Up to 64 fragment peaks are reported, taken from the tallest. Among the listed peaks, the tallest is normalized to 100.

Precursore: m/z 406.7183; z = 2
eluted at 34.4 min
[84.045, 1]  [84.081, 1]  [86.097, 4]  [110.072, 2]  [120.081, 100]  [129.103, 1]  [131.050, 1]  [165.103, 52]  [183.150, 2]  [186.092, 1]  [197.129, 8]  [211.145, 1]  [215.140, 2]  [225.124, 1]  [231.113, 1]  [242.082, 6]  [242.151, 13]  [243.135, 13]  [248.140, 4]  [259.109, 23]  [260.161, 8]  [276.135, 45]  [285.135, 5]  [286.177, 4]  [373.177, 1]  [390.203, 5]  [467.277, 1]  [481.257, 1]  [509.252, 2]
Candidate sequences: unknown
Measured neutral mass: 811.422 Da

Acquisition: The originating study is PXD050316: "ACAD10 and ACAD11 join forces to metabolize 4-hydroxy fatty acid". Organism: Homo sapiens. Experimental condition: material: cell lysate affinity pull-down; extract: anti-HA pull-down. The proteins were cleaved with Glu-C. The fragmentation method was HCD, and the measurements were made on Orbitrap Fusion Lumos.